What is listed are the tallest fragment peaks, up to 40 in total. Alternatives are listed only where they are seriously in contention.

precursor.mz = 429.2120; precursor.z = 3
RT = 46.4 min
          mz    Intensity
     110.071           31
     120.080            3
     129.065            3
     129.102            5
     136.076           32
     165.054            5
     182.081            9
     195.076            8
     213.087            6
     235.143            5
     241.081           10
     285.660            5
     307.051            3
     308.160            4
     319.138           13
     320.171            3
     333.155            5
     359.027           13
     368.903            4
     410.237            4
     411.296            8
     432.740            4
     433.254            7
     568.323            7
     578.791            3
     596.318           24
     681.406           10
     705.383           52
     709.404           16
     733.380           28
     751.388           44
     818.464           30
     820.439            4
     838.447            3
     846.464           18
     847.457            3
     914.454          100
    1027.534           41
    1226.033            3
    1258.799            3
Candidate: EEIYRYIHY
Probability: 99%
Other possibilities: n/a
Modified residues: none | Explained intensity: 55% | From protein: Fanconi anemia group M protein (FANCM, Q8IYD8) | Protein positions: 2020-2028 | Precursor neutral mass: 1284.614 Da | Residues whose order the peaks leave open: R5-I7
Interpreted peaks: imm H (110.07), imm Y (136.08), y1 (182.08), b2-H2O (241.08), y2 (319.14), int. YR (320.17), int. IYR (433.25), y8++ (578.79), int. IYRY (596.32), y5 (751.39), y6 (914.45), y7 (1027.53)

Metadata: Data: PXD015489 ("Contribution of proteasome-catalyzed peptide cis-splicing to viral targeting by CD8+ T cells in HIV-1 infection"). Organism of origin: Homo sapiens. Experimental condition: strain: C8166; material: T cell line cells; treatment: HIV-1 IIIB infection; extract: HLA class I-bound peptides (W6/32 immunoprecipitation). Was there a digestion step? No, the peptides were measured without protease treatment. Acquisition instrument: Orbitrap Fusion Lumos.